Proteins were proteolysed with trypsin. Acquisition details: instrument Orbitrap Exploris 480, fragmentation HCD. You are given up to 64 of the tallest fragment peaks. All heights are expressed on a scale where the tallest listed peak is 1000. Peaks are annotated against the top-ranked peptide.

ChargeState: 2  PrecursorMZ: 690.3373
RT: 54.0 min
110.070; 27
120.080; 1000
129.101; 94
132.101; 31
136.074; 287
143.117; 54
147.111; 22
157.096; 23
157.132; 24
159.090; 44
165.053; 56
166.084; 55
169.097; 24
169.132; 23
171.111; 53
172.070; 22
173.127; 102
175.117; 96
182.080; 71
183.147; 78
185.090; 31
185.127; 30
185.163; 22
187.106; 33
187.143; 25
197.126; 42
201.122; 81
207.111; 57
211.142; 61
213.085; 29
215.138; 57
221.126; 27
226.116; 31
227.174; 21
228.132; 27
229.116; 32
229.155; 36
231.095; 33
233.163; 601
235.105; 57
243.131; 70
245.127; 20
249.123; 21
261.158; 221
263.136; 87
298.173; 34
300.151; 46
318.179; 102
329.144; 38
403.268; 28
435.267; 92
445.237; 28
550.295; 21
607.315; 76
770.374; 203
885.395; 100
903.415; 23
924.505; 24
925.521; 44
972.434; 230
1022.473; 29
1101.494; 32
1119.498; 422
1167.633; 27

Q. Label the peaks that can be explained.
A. [(175.117, "y1"), (435.267, "y3"), (550.295, "y4"), (607.315, "y5"), (770.374, "y6"), (885.395, "y7"), (972.434, "y8"), (1119.498, "y9"), (261.158, "b2"), (1101.494, "y9-H2O"), (233.163, "a2"), (207.111, "internal-FS-CO"), (235.105, "internal-FS"), (120.080, "imm(F)"), (136.074, "imm(Y)")]

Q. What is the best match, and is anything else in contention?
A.
1. FIFSDYGDFLR (confident)

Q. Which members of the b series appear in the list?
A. b2.

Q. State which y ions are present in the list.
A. y1, y3, y4, y5, y6, y7, y8 and y9.

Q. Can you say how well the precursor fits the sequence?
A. Against the calculated m/z of 690.3352, the error is +3.1 ppm.

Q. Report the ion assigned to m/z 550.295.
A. For m/z 550.295, the assignment is y4: the last 4 residues (DFLR), charge 1+.